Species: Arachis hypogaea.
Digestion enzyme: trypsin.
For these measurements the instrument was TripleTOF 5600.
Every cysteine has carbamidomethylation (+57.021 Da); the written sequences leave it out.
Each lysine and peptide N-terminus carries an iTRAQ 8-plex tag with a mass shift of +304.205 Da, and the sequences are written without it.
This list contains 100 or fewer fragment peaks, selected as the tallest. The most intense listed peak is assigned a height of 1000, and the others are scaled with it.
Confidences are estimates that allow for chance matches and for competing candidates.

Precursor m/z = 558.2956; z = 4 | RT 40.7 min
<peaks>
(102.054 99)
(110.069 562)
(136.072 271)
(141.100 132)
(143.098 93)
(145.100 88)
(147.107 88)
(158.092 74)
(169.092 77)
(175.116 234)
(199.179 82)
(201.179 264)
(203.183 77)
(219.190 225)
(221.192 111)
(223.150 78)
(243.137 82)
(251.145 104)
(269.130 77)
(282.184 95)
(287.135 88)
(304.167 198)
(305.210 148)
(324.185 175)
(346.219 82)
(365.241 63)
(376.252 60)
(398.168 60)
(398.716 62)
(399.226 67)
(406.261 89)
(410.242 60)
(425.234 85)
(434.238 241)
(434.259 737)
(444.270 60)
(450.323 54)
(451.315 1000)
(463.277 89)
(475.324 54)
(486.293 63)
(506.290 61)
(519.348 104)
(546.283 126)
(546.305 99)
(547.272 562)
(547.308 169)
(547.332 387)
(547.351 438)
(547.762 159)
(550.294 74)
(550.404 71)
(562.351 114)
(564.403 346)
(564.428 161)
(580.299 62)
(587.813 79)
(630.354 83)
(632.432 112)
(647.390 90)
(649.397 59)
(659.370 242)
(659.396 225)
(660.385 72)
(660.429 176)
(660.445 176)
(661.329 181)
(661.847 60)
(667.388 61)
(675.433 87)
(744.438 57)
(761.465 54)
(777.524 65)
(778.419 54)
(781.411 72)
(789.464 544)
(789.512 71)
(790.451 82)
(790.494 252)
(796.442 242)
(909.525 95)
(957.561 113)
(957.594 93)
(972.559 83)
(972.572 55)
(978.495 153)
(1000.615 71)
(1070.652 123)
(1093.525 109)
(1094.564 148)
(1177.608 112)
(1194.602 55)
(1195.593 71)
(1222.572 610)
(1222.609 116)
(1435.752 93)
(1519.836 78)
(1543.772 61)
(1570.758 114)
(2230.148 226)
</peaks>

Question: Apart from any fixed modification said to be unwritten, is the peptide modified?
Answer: No, there is none to report.

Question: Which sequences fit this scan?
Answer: RADMAEDEVLHLIEER (98%)

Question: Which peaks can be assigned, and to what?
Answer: Imm-E (102.054), Imm-H (110.069), y1-NH3 (158.092), y1 (175.116), y2-NH3 (287.135), y2 (304.167), y6++ (398.716), b5++ (425.234), y4 (546.283), b7++ (547.272), b3-NH3 (630.354), b3 (647.390), y5 (659.370), b9++ (661.329), b4 (778.419), y6 (796.442), y7 (909.525), b6 (978.495), b7 (1093.525), b8 (1222.572), precursor (2230.148)

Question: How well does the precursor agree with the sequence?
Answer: Referenced to the computed m/z of 558.2914, the error is +7.5 ppm.

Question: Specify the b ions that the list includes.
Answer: b3, b4, b5, b6, b7, b8 and b9.